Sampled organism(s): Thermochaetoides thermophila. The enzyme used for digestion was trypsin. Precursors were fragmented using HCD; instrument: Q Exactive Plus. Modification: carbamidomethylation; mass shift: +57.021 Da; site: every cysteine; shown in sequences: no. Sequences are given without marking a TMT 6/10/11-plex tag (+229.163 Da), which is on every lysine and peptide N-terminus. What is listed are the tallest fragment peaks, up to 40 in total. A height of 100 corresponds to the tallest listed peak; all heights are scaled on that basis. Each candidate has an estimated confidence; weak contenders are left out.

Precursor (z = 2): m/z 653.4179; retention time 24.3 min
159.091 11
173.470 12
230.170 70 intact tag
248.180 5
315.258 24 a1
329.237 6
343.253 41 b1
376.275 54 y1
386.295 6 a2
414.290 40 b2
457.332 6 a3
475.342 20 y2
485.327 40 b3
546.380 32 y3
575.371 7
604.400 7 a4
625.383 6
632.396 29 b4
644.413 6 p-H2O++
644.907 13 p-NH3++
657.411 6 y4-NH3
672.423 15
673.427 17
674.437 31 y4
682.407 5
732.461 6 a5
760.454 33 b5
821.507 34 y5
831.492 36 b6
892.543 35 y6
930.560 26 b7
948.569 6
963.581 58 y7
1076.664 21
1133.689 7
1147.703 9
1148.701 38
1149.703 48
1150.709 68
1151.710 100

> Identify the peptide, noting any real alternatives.
LAAFQAVK (firm)

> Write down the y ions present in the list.
y1, y2, y3, y4, y5, y6 and y7.

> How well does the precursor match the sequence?
Calc. m/z 653.4184, error -0.7 ppm.

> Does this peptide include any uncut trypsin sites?
No site was missed.

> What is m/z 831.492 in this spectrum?
m/z 831.492 is labelled b6, which refers to the first 6 residues (LAAFQA), charge 1+.